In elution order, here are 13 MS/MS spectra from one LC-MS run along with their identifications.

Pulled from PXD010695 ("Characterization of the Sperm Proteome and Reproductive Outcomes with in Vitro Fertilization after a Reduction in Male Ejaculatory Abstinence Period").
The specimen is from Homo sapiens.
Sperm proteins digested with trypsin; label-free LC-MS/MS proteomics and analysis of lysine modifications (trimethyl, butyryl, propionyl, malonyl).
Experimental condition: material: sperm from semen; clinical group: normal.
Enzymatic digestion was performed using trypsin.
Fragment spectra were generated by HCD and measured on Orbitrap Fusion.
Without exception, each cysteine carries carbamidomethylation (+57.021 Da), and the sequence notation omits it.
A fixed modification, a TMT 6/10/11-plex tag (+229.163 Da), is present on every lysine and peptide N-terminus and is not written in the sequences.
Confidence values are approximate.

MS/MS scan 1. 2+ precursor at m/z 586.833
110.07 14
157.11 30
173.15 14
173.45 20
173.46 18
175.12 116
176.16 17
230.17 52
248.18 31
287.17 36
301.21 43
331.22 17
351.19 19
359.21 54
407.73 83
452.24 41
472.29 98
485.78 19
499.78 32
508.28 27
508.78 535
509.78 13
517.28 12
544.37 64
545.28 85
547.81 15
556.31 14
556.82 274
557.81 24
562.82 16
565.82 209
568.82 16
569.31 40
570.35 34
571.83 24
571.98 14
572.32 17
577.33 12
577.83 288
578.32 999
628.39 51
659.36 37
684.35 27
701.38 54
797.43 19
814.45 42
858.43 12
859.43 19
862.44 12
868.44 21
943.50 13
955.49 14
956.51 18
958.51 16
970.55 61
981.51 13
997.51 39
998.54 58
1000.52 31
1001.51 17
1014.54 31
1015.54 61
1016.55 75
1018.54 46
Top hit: EGERPSLR, 0.85
Mods: only the fixed ones | Explained intensity: 49% | Protein match: Eukaryotic translation initiation factor 3 subunit M (EIF3M, Q7L2H7) | Protein positions: 95-102 | Species: Homo sapiens
Peak identities: 157.11 y1-18, 175.12 y1, 230.17 whole tag, 331.22 a1, 351.19 b4^2+, 359.21 b1, 407.73 y7^2+, 472.29 y4, 499.78 b7^2+, 517.28 a3, 545.28 b3, 577.83 p-18^2+, 578.32 p-17^2+, 628.39 y5, 684.35 b4-17, 701.38 b4, 797.43 y7-17, 814.45 y7, 868.44 b6-17, 981.51 b7-17

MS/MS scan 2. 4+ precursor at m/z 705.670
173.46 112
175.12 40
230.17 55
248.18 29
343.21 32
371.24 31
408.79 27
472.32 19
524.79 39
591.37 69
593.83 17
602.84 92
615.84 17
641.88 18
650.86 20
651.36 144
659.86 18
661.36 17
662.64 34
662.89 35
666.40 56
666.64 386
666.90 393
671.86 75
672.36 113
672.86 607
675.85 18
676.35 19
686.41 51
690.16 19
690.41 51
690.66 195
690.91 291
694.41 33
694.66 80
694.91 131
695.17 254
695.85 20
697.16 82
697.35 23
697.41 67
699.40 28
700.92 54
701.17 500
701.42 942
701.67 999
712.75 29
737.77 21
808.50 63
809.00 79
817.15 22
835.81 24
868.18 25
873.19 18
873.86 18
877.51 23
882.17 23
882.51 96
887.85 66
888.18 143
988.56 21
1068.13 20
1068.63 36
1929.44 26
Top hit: KGTVVAEKDRPHEGTRPVR, 0.90
Mods: only the fixed ones | Explained intensity: 45% | Protein match: Coronin-1A (CORO1A, P31146) | Protein positions: 207-225 | Species: Homo sapiens
Peak identities: 175.12 y1, 230.17 whole tag, 343.21 y6^2+, 371.24 y3, 472.32 b5^2+, 524.79 y9^2+, 591.37 b10^3+, 593.83 y10-18^2+, 602.84 y10^2+, 701.17 p-18^4+, 701.42 p-17^4+, 701.67 p-17^4+ isotope, 808.50 b9^2+, 809.00 b9^2+ isotope, 817.15 b16^3+, 882.51 b18^3+, 988.56 y15^2+, 1068.13 b13^2+, 1068.63 b13^2+ isotope

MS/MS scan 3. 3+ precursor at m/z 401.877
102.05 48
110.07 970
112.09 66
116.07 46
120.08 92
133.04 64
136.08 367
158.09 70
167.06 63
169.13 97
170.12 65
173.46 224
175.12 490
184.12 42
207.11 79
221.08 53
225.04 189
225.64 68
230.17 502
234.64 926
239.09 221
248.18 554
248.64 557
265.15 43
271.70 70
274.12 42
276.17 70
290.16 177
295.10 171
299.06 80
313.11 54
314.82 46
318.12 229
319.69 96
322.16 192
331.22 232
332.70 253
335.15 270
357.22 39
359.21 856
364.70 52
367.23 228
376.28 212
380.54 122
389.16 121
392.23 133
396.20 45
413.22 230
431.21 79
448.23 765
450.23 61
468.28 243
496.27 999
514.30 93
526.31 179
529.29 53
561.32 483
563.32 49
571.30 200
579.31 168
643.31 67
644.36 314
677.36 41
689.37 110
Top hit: EHM[Oxidation]ILCR, 0.99
Mods: oxidation on M3 | Explained intensity: 57% | Protein match: Glutathione S-transferase C-terminal domain-containing protein (GSTCD, Q8NEC7) | Protein positions: 566-572 | Species: Homo sapiens
Peak identities: 102.05 Imm-E, 110.07 Imm-H, 112.09 Imm-R-17, 133.04 Imm-C(cam), 158.09 y1-17, 175.12 y1, 230.17 whole tag, 248.64 b2^2+, 274.12 LC internal, 318.12 y2-17, 322.16 b3^2+, 331.22 a1, 335.15 y2, 359.21 b1, 380.54 p-64^3+, 396.20 p-17^3+, 431.21 y3-17, 448.23 y3, 468.28 a2, 496.27 b2, 561.32 y4, 579.31 b3-64, 643.31 b3, 644.36 y5-64

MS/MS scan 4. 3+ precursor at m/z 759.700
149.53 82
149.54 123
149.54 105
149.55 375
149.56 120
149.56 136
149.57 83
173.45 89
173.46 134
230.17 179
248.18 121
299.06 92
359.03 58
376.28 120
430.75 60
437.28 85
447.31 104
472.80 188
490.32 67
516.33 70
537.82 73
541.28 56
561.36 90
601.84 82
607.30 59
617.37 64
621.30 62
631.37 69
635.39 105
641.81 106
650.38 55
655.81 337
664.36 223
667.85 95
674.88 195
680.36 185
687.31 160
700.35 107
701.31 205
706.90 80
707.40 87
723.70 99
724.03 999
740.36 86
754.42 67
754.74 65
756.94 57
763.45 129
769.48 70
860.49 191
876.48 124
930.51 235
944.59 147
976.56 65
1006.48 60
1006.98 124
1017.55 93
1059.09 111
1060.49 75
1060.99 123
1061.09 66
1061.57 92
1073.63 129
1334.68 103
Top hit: KSCCSCCPVGCSK, 0.90
Mods: only the fixed ones | Explained intensity: 11% | Protein match: Metallothionein-1F (MT1F, P04733) | Protein positions: 31-43 | Species: Homo sapiens
Peak identities: 230.17 whole tag, 376.28 y1, 541.28 b5^2+, 621.30 b6^2+, 680.36 y4, 701.31 b7^2+, 876.48 y6

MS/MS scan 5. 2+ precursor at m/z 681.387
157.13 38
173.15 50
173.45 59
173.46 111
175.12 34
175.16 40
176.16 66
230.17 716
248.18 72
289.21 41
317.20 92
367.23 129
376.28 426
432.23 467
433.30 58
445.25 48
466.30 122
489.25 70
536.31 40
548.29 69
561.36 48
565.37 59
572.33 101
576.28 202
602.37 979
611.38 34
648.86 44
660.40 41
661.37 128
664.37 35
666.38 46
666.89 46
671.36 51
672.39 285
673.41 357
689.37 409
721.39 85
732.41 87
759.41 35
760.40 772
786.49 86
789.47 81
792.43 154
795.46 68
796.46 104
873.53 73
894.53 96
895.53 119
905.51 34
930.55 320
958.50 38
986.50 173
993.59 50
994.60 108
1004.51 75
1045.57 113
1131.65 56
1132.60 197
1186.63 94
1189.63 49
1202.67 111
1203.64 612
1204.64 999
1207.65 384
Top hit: SDGSLAPEK, 0.99
Mods: only the fixed ones | Explained intensity: 55% | Protein match: N-acetylgalactosamine kinase (GALK2, Q01415) | Protein positions: 432-440 | Species: Homo sapiens
Peak identities: 230.17 whole tag, 289.21 a1, 317.20 b1, 376.28 y1, 432.23 b2, 489.25 b3, 548.29 a4, 576.28 b4, 602.37 y3, 661.37 a5, 671.36 b5-18, 672.39 p-18^2+, 673.41 y4, 689.37 b5, 732.41 a6, 760.40 b6, 786.49 y5, 873.53 y6, 930.55 y7, 958.50 a8, 986.50 b8, 1045.57 y8
Probably mixed in: HVVGQFSK, charge 2, m/z 680.41; its peaks: 466.30 b2, 565.37 b3, 795.46 y5, 894.53 y6, 993.59 y7

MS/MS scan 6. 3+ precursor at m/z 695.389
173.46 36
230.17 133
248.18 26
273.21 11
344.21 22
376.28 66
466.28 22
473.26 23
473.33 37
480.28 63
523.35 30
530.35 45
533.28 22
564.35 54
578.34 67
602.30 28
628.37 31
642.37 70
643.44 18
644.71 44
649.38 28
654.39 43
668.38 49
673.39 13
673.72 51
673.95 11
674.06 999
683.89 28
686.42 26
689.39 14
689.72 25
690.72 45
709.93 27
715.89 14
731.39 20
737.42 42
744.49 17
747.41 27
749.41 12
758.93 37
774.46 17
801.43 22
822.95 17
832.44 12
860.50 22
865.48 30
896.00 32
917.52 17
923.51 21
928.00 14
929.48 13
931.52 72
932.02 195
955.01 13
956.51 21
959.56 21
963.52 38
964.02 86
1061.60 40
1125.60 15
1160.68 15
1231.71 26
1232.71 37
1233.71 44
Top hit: NEEKPVQM[Oxidation]MFK, 0.99
Mods: oxidation on M8 | Explained intensity: 55% | Protein match: Serpin B6 (SERPINB6, P35237) | Protein positions: 192-202 | Species: Homo sapiens
Peak identities: 230.17 whole tag, 344.21 b1, 376.28 y1, 473.26 b2, 480.28 b4^2+, 523.35 y2, 578.34 b6^2+, 602.30 b3, 642.37 b7^2+, 654.39 y3, 674.06 p-64^3+, 689.39 p-18^3+, 689.72 p-17^3+, 715.89 b8^2+, 737.42 y4-64, 801.43 y4, 865.48 y5-64, 929.48 y5, 959.56 b4, 1061.60 y7-64, 1125.60 y7

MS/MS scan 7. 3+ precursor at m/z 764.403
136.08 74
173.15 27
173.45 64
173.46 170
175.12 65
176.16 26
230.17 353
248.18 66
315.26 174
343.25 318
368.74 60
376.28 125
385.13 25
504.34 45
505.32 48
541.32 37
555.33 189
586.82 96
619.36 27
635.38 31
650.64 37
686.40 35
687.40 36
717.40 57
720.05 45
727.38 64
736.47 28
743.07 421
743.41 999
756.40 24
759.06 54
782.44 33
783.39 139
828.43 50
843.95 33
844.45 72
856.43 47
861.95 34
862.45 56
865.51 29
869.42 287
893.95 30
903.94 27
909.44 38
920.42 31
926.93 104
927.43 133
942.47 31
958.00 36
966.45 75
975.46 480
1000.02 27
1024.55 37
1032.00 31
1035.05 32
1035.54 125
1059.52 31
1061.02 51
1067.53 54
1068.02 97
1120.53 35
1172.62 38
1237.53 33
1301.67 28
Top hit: LPNGDTYEGSYEFGKR, 0.90
Mods: only the fixed ones | Explained intensity: 28% | Protein match: Radial spoke head 1 homolog (RSPH1, Q8WYR4) | Protein positions: 38-53 | Species: Homo sapiens
Peak identities: 136.08 Imm-Y, 175.12 y1, 230.17 whole tag, 315.26 a1, 343.25 b1, 368.74 y4^2+, 586.82 y8^2+, 736.47 y4, 783.39 y11^2+, 865.51 y5, 869.42 y13^2+, 966.45 y15-17^2+, 1172.62 y8, 1301.67 y9

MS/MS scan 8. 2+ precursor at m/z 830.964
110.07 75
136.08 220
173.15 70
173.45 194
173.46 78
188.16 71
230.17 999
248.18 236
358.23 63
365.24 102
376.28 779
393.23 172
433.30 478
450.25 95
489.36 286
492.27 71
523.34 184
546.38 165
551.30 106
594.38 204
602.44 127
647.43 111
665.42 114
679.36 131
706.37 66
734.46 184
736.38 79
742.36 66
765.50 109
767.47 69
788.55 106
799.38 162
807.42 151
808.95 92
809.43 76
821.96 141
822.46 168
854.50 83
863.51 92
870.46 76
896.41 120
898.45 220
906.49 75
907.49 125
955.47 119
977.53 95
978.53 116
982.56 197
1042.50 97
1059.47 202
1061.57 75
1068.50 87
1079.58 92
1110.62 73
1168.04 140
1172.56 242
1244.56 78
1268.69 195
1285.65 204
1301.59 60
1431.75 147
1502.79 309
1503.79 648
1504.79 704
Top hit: YGTQGCYLLK, 0.99
Mods: only the fixed ones | Explained intensity: 42% | Protein match: Trafficking protein particle complex subunit 8 (TRAPPC8, Q9Y2L5) | Protein positions: 218-227 | Species: Homo sapiens
Peak identities: 136.08 Imm-Y, 230.17 whole tag, 365.24 a1, 376.28 y1, 393.23 b1, 450.25 b2, 489.36 y2, 551.30 b3, 602.44 y3, 679.36 b4, 736.38 b5, 765.50 y4, 821.96 p-18^2+, 822.46 p-18^2+ isotope, 896.41 b6, 982.56 y6, 1059.47 b7, 1110.62 y7, 1172.56 b8, 1268.69 y9, 1285.65 b9

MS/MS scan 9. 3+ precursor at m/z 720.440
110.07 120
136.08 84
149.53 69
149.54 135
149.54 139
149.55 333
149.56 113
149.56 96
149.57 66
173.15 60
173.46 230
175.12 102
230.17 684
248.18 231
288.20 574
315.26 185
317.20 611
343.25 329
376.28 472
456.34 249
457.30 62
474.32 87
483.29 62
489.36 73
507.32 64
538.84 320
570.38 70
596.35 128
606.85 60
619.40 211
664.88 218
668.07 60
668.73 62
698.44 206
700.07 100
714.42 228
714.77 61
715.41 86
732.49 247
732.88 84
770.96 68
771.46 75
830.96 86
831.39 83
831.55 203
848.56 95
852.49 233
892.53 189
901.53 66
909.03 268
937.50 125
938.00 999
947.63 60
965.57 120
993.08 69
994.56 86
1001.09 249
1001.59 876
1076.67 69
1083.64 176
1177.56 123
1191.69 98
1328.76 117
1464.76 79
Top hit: IIYIVHDEVKDK, 0.99
Mods: only the fixed ones | Explained intensity: 45% | Protein match: Proteasome subunit alpha type-3 (PSMA3, P25788) | Protein positions: 197-208 | Species: Homo sapiens
Peak identities: 110.07 Imm-H, 136.08 Imm-Y, 230.17 whole tag, 315.26 a1, 343.25 b1, 376.28 y1, 456.34 b2, 474.32 y4^2+, 538.84 y5^2+, 596.35 y6^2+, 606.85 b8^2+, 619.40 b3, 664.88 y7^2+, 714.42 y8^2+, 714.77 p-17^3+, 732.49 b4, 770.96 y9^2+, 771.46 y9^2+ isotope, 831.55 b5, 848.56 y3, 852.49 y10^2+, 892.53 b11^2+, 909.03 y11^2+, 947.63 y4, 1076.67 y5, 1083.64 b7, 1191.69 y6, 1328.76 y7

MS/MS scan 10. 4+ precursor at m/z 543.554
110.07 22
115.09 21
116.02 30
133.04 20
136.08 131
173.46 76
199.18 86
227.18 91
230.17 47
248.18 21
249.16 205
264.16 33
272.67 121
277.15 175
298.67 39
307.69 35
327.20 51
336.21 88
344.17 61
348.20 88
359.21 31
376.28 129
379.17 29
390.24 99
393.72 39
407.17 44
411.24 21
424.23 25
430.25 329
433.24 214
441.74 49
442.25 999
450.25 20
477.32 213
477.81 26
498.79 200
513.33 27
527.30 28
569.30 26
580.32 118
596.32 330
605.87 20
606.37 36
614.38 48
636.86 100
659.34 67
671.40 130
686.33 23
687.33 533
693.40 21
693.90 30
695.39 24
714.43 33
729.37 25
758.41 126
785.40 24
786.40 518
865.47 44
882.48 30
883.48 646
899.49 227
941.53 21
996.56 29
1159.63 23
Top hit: EAPCVLIYIPDGHTK, 0.99
Mods: only the fixed ones | Explained intensity: 82% | Protein match: Bifunctional glutamate/proline--tRNA ligase (EPRS1, P07814) | Protein positions: 694-708 | Species: Homo sapiens
Peak identities: 110.07 Imm-H, 133.04 Imm-C(cam), 136.08 Imm-Y, 199.18 LI-28 internal, 227.18 LI internal, 230.17 whole tag, 249.16 IY-28 internal, 277.15 IY internal, 307.69 y3^2+, 327.20 y4-18^2+, 336.21 y4^2+, 359.21 b1, 376.28 y1, 390.24 LIY internal, 393.72 y5^2+, 407.17 PDGH internal, 430.25 b2, 433.24 y6-18^2+, 442.25 y6^2+, 477.32 y2, 498.79 y7^2+, 527.30 b3, 580.32 y8^2+, 614.38 y3, 636.86 y9^2+, 659.34 a4, 671.40 y4, 687.33 b4, 693.40 y10^2+, 693.90 y10^2+ isotope, 758.41 a5, 786.40 b5, 865.47 y6-18, 883.48 y6, 899.49 b6, 996.56 y7, 1159.63 y8

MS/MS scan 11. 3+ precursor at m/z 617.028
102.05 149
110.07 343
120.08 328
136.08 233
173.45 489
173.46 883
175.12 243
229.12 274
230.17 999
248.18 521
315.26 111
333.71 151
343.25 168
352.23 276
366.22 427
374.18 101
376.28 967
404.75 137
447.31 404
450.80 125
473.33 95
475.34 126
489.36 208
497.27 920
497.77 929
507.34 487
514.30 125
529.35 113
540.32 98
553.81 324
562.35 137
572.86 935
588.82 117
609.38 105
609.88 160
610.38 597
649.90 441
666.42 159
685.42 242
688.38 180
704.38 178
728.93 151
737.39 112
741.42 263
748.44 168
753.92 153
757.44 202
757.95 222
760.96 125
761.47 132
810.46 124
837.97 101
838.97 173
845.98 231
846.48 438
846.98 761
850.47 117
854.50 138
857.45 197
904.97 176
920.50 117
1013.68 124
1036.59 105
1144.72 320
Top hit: LVSHFVEEFKR, 0.90
Mods: only the fixed ones | Explained intensity: 19% | Protein match: Heat shock 70 kDa protein 1-like (HSPA1L, P34931) | Protein positions: 239-249 | Species: Homo sapiens
Peak identities: 102.05 Imm-E, 110.07 Imm-H, 120.08 Imm-F, 175.12 y1, 230.17 whole tag, 315.26 a1, 333.71 b4^2+, 343.25 b1, 404.75 y4^2+, 529.35 b3, 666.42 b4, 704.38 y9^2+, 753.92 y10^2+, 920.50 y5-17, 1036.59 y6

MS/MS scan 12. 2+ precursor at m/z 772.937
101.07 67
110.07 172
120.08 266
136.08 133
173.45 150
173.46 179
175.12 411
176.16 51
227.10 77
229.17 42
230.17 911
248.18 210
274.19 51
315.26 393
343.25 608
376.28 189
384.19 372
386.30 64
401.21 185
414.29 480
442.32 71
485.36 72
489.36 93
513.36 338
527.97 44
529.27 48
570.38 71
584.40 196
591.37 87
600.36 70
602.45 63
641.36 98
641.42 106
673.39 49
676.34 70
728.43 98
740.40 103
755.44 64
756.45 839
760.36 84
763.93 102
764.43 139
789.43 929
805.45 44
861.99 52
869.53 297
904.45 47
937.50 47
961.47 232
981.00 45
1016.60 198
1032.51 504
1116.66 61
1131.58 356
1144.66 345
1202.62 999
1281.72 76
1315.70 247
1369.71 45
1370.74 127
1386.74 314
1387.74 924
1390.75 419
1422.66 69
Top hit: IAVAGDLFQPER, 0.99
Mods: only the fixed ones | Explained intensity: 68% | Protein match: Growth arrest-specific protein 6 (GAS6, Q14393) | Protein positions: 403-414 | Species: Homo sapiens
Peak identities: 101.07 Imm-Q, 120.08 Imm-F, 175.12 y1, 227.10 PE internal, 230.17 whole tag, 315.26 a1, 343.25 b1, 384.19 y3-17, 386.30 a2, 401.21 y3, 414.29 b2, 485.36 a3, 513.36 b3, 529.27 y4, 584.40 b4, 641.42 b5, 676.34 y5, 756.45 b6, 763.93 p-18^2+, 764.43 p-17^2+, 789.43 y6, 869.53 b7, 904.45 y7, 961.47 y8, 1016.60 b8, 1032.51 y9, 1116.66 a9, 1131.58 y10, 1144.66 b9, 1202.62 y11

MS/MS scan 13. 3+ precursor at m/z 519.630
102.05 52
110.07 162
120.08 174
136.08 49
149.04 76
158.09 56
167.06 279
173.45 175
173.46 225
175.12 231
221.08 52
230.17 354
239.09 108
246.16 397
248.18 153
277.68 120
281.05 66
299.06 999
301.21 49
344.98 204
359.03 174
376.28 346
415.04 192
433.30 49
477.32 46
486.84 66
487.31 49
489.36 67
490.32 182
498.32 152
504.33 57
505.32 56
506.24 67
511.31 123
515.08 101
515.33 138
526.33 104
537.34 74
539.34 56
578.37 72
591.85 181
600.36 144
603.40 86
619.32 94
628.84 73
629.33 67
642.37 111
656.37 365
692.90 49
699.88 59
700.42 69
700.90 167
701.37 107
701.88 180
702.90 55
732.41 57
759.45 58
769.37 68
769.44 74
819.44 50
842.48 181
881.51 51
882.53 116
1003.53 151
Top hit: APRPSSILMEAR, 0.99
Mods: only the fixed ones | Explained intensity: 29% | Protein match: Acrosin (ACR, P10323) | Protein positions: 189-200 | Species: Homo sapiens
Peak identities: 102.05 Imm-E, 158.09 y1-17, 175.12 y1, 230.17 whole tag, 246.16 y2, 277.68 b3^2+, 301.21 b1, 506.24 y4, 526.33 b8^2+, 537.34 b3-17, 591.85 b9^2+, 619.32 y5, 628.84 y11^2+, 629.33 PSSILM internal, 656.37 b10^2+, 732.41 y6, 819.44 y7, 1003.53 y9